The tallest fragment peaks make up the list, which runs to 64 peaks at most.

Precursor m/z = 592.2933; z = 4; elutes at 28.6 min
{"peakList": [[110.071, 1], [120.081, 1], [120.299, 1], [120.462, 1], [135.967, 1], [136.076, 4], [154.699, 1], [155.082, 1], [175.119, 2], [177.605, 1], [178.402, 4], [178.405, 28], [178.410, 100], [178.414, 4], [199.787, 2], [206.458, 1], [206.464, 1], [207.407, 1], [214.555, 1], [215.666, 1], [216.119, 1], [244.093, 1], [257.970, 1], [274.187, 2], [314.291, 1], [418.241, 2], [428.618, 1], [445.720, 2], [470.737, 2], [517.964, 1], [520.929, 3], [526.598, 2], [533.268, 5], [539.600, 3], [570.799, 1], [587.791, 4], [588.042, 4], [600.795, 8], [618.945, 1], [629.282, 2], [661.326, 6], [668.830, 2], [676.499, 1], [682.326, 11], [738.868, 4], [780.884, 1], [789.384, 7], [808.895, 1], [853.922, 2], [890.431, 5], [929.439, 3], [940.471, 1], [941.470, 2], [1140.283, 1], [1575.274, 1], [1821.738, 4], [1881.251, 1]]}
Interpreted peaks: y1 +R at 175.119, y2 +V at 274.187, y4 +GS at 418.241, y5 +D at 533.268, y6 +Q at 661.326, y8 +GA at 789.384, y9 +T at 890.431, y9^2+ at 445.720, b5 at 629.282, b8 +PTL at 940.471, b8^2+ at 470.737, b10^2+ +PY at 600.795, b11^2+ +Y at 682.326, b12^2+ +L at 738.868, b13^3+ +T at 526.598, b13-NH3^2+ at 780.884, b14-H2O^2+ at 808.895, prec-H2O^4+ at 587.791, prec-NH3^4+ at 588.042, imm H at 110.071, imm Y at 136.076, b8 13C at 941.470
Possible identities:
- RM[Oxidation]TSHPTLPYYLTGAQDGSVR (0.99)
PTMs: oxidation on M2
Molecular formula: C102H160N30O33S
Monoisotopic mass: 2365.1485 Da
Share of listed intensity explained: 30%
Bond coverage: 11 of 20
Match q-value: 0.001
Protein's organism: Homo sapiens
Neutral mass: 2365.144 Da
Stretches of unproven order: R1-H5, P6-L8, P9-Y10, G14-A15, G18-S19

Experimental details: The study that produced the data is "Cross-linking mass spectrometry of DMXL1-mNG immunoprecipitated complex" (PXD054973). Sample organism: Homo sapiens. The sample: strain: U2OS; material: cells; genotype: DMXL1-mNeonGreen tagged; extract: anti-mNeonGreen immunoprecipitate, DSSO cross-linked peptides. Digestion: trypsin. Fragmentation: HCD; instrument: Orbitrap Fusion Lumos.